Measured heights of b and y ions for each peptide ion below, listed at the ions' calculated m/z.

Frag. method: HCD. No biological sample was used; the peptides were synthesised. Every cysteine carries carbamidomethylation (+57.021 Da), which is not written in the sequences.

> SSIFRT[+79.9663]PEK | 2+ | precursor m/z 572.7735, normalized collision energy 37
998.434 (int. 130) = b8;
970.476 (int. 110) = y7;
857.392 (int. 170) = y6;
772.339 (int. 90) = b6;
710.323 (int. 60) = y5;
591.325 (int. 280) = b5;
529.258 (int. 90) = y8 2+;
485.742 (int. 50) = y7 2+;
373.208 (int. 750) = y3;
288.155 (int. 120) = b3;
276.155 (int. 150) = y2;
175.071 (int. 550) = b2;
147.113 (int. 1000) = y1

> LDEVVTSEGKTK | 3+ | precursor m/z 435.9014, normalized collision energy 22
948.536 (int. 20) = y9;
849.468 (int. 120) = y8;
750.399 (int. 220) = y7;
649.352 (int. 150) = y6;
596.806 (int. 1000) = y11 2+;
562.320 (int. 50) = y5;
556.298 (int. 40) = b5;
539.293 (int. 600) = y10 2+;
474.772 (int. 170) = y9 2+;
457.229 (int. 70) = b4;
433.277 (int. 70) = y4;
425.237 (int. 200) = y8 2+;
375.703 (int. 110) = y7 2+;
358.161 (int. 80) = b3;
325.179 (int. 50) = y6 2+;
248.160 (int. 10) = y2;
229.118 (int. 300) = b2;
147.113 (int. 10) = y1

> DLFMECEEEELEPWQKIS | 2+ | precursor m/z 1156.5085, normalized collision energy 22
1554.597 (int. 83) = b12;
1425.555 (int. 62) = b11;
1387.674 (int. 42) = y11;
1312.471 (int. 104) = b10;
1258.631 (int. 21) = y10;
1183.428 (int. 104) = b9;
1129.589 (int. 62) = y9;
1103.987 (int. 188) = b17 2+;
1054.386 (int. 62) = b8;
1047.445 (int. 62) = b16 2+;
1042.453 (int. 62) = y16 2+;
1000.546 (int. 62) = y8;
968.919 (int. 42) = y15 2+;
925.343 (int. 42) = b7;
887.462 (int. 125) = y7;
796.300 (int. 42) = b6;
758.420 (int. 1000) = y6;
661.367 (int. 21) = y5;
636.270 (int. 42) = b5;
507.227 (int. 42) = b4;
475.287 (int. 83) = y4;
376.187 (int. 125) = b3;
347.229 (int. 167) = y3;
229.118 (int. 21) = b2

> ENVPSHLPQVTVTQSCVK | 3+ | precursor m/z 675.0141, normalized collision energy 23
1246.646 (int. 50) = y11;
1202.616 (int. 30) = b11;
1101.569 (int. 80) = b10;
1021.535 (int. 120) = y9;
1002.500 (int. 110) = b9;
922.466 (int. 520) = y8;
890.475 (int. 180) = y16 2+;
840.941 (int. 1000) = y15 2+;
821.419 (int. 390) = y7;
809.415 (int. 20) = b15 2+;
792.414 (int. 20) = y14 2+;
777.389 (int. 70) = b7;
765.899 (int. 20) = b14 2+;
748.898 (int. 10) = y13 2+;
722.350 (int. 880) = y6;
701.870 (int. 50) = b13 2+;
680.369 (int. 20) = y12 2+;
664.305 (int. 130) = b6;
651.346 (int. 60) = b12 2+;
623.827 (int. 110) = y11 2+;
621.302 (int. 190) = y5;
601.812 (int. 220) = b11 2+;
575.300 (int. 10) = y10 2+;
551.288 (int. 200) = b10 2+;
511.271 (int. 70) = y9 2+;
501.754 (int. 180) = b9 2+;
493.244 (int. 190) = y4;
461.737 (int. 130) = y8 2+;
411.213 (int. 70) = y7 2+;
406.212 (int. 50) = y3;
361.679 (int. 110) = y6 2+;
343.161 (int. 190) = b3;
244.093 (int. 310) = b2;
147.113 (int. 50) = y1

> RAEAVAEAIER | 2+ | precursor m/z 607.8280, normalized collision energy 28
1058.548 (int. 177) = y10;
1040.537 (int. 333) = b10;
911.495 (int. 137) = b9;
858.468 (int. 118) = y8;
798.410 (int. 157) = b8;
787.431 (int. 39) = y7;
727.373 (int. 294) = b7;
688.362 (int. 59) = y6;
617.325 (int. 20) = y5;
598.331 (int. 59) = b6;
527.294 (int. 78) = b5;
488.283 (int. 490) = y4;
456.251 (int. 39) = b9 2+;
428.225 (int. 39) = b4;
399.709 (int. 137) = b8 2+;
364.190 (int. 98) = b7 2+;
357.188 (int. 274) = b3;
304.162 (int. 39) = y2;
228.146 (int. 78) = b2;
175.119 (int. 1000) = y1

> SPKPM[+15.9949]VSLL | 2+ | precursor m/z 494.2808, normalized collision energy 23
856.460 (int. 1000) = b8;
803.470 (int. 71) = y7;
743.376 (int. 919) = b7;
675.375 (int. 81) = y6;
656.344 (int. 414) = b6;
557.275 (int. 101) = b5;
450.765 (int. 101) = y8 2+;
431.286 (int. 20) = y4;
428.733 (int. 455) = b8 2+;
372.191 (int. 838) = b7 2+;
332.218 (int. 91) = y3;
328.675 (int. 151) = b6 2+;
313.187 (int. 81) = b3;
279.141 (int. 40) = b5 2+;
245.186 (int. 535) = y2;
185.092 (int. 40) = b2;
132.102 (int. 606) = y1

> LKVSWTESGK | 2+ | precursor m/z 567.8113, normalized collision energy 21
1021.531 (int. 20) = y9;
988.510 (int. 20) = b9;
893.436 (int. 1000) = y8;
844.456 (int. 40) = b7;
794.368 (int. 440) = y7;
715.414 (int. 10) = b6;
707.336 (int. 90) = y6;
614.366 (int. 40) = b5;
521.257 (int. 90) = y5;
511.269 (int. 370) = y9 2+;
428.287 (int. 40) = b4;
420.209 (int. 30) = y4;
341.255 (int. 250) = b3;
291.166 (int. 100) = y3;
242.186 (int. 800) = b2;
204.134 (int. 20) = y2;
147.113 (int. 20) = y1

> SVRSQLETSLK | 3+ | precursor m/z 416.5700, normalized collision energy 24
800.426 (int. 40) = b7;
690.403 (int. 250) = y6;
671.383 (int. 230) = b6;
580.835 (int. 180) = y10 2+;
577.319 (int. 840) = y5;
558.299 (int. 790) = b5;
531.301 (int. 1000) = y9 2+;
451.241 (int. 20) = b8 2+;
448.277 (int. 780) = y4;
430.241 (int. 40) = b4;
400.717 (int. 80) = b7 2+;
347.229 (int. 130) = y3;
345.705 (int. 70) = y6 2+;
343.209 (int. 50) = b3;
336.195 (int. 100) = b6 2+;
289.163 (int. 10) = y5 2+;
279.653 (int. 180) = b5 2+;
260.197 (int. 80) = y2;
224.642 (int. 70) = y4 2+;
187.108 (int. 120) = b2;
172.108 (int. 20) = b3 2+;
147.113 (int. 130) = y1

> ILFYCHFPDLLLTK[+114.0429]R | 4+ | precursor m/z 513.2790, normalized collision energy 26
1306.629 (int. 100) = b10;
1193.545 (int. 260) = b9;
912.467 (int. 40) = y13 2+;
838.932 (int. 130) = y12 2+;
757.401 (int. 50) = y11 2+;
744.473 (int. 160) = y5;
710.360 (int. 70) = b11 2+;
677.385 (int. 50) = y10 2+;
653.818 (int. 240) = b10 2+;
646.342 (int. 160) = y14 3+;
631.389 (int. 1000) = y4;
608.647 (int. 390) = y13 3+;
597.276 (int. 480) = b9 2+;
535.322 (int. 110) = y8 2+;
518.305 (int. 1000) = y3;
417.257 (int. 150) = y2;
374.244 (int. 50) = b3;
372.740 (int. 70) = y5 2+;
316.198 (int. 240) = y4 2+;
259.656 (int. 70) = y3 2+;
227.175 (int. 410) = b2;
175.119 (int. 50) = y1

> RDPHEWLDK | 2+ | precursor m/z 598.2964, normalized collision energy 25
1049.480 (int. 360) = b8;
1039.484 (int. 30) = y8;
934.453 (int. 370) = b7;
924.457 (int. 590) = y7;
827.405 (int. 20) = y6;
821.369 (int. 230) = b6;
690.346 (int. 110) = y5;
635.290 (int. 510) = b5;
561.303 (int. 410) = y4;
525.244 (int. 910) = b8 2+;
506.247 (int. 170) = b4;
467.730 (int. 220) = b7 2+;
462.732 (int. 20) = y7 2+;
411.188 (int. 290) = b6 2+;
375.224 (int. 230) = y3;
369.188 (int. 20) = b3;
318.148 (int. 60) = b5 2+;
272.135 (int. 1000) = b2;
262.140 (int. 560) = y2;
147.113 (int. 330) = y1